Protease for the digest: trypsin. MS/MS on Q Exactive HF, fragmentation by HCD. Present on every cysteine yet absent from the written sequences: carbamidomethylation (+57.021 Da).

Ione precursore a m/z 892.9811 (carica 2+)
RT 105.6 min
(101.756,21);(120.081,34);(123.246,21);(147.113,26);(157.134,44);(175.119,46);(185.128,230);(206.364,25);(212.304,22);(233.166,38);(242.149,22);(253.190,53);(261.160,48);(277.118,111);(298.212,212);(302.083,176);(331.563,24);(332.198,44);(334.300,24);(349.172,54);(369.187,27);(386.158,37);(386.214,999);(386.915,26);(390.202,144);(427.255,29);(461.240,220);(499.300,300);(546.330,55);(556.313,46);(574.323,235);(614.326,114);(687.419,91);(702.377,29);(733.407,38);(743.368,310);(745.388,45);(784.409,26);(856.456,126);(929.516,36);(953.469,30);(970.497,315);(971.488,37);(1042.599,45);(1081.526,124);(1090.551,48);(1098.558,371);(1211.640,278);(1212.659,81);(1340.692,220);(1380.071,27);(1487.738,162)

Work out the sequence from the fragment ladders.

The precursor at m/z 892.9811 with charge 2+ has a neutral mass of 1783.948 Da.

Series: y; read from: C-terminus; start: water plus a proton (19.018):
y1 175.119: +156.101 = R
y3 386.214: +211.095 = a gap that may be N + P (this step gives no order)
y4 499.300: +113.086 = L/I
y5 614.326: +115.026 = D
y6 743.368: +129.042 = E
y7 856.456: +113.088 = L/I
y8 970.497: +114.041 = N
y9 1098.558: +128.061 = Q
y10 1211.640: +113.082 = L/I
y11 1340.692: +129.052 = E
Whole peptide (MH+) minus the last y ion: 444.26 = unidentified residues

Here is the b series, read from the N-terminus and starting from a proton (1.007):
b2 185.128: +184.121 = a gap that may be A + L/I (this step gives no order)
b3 298.212: +113.084 = L/I
b5 574.323: +276.111 = a gap that may be E + F (this step gives no order)
b6 687.419: +113.096 = L/I
b8 929.516: +242.097 = a gap that may be N + Q (this step gives no order)
b9 1042.599: +113.083 = L/I

The complement of y 1340.692 lies 147.06 from b 298.212: F

The steps fix {184.121}LFELQNLEDL{211.095}R, where a mass stands for residues that they leave open. I and L are not distinguished.

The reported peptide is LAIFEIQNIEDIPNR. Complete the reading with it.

LA accounts for the 184.121 gap (calc. 184.121).
PN accounts for the 211.095 gap (calc. 211.096).
The peptide's calculated mass is 1783.947 Da.

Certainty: high
Labelled peaks:
F immonium 120.081
a2 157.134
y1 175.119
b2 185.128
int. IF-CO 233.166
int. IQ 242.149
int. IF 261.160
int. FE 277.118
b3 298.212
int. AIF 332.198
y3-NH3 369.187
y3 386.214
int. IFE 390.202
int. AIFE 461.240
y4 499.300
a5 546.330
b5-H2O 556.313
b5 574.323
y5 614.326
b6 687.419
y6 743.368
y7 856.456
b8 929.516
y8-NH3 953.469
y8 970.497
b9 1042.599
y9-NH3 1081.526
y9 1098.558
y10 1211.640
y11 1340.692
y12 1487.738